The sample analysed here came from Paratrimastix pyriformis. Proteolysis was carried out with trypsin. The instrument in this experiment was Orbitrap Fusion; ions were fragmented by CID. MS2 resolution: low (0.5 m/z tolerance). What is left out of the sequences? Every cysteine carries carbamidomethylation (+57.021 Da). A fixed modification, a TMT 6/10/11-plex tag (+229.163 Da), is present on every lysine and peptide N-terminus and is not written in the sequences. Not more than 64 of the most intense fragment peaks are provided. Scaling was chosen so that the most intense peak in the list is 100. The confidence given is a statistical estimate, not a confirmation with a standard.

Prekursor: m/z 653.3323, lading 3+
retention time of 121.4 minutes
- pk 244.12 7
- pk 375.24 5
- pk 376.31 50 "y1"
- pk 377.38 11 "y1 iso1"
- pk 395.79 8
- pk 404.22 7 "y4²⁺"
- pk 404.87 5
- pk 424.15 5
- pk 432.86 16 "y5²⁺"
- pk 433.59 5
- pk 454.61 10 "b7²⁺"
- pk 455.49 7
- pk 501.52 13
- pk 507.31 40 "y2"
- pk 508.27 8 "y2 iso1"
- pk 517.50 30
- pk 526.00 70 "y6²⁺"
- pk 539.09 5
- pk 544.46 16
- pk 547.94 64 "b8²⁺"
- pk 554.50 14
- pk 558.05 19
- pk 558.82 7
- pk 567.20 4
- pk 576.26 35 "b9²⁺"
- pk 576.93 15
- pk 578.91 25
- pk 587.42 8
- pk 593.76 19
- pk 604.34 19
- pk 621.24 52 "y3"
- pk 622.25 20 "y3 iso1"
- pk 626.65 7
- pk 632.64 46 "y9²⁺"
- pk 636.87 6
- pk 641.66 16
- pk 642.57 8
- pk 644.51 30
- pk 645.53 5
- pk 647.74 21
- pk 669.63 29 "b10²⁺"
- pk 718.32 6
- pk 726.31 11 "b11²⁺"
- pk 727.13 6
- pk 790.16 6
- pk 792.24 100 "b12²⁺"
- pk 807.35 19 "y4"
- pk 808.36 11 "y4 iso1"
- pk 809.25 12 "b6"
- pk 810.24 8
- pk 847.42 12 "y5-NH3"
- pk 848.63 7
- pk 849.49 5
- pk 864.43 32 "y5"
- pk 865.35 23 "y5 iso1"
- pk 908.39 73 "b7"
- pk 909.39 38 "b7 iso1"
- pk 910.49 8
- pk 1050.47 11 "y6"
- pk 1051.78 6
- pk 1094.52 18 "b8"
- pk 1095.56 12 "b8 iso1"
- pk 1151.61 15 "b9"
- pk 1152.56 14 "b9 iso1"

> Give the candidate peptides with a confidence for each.
1) YMNGGGVWGWNMK (99%)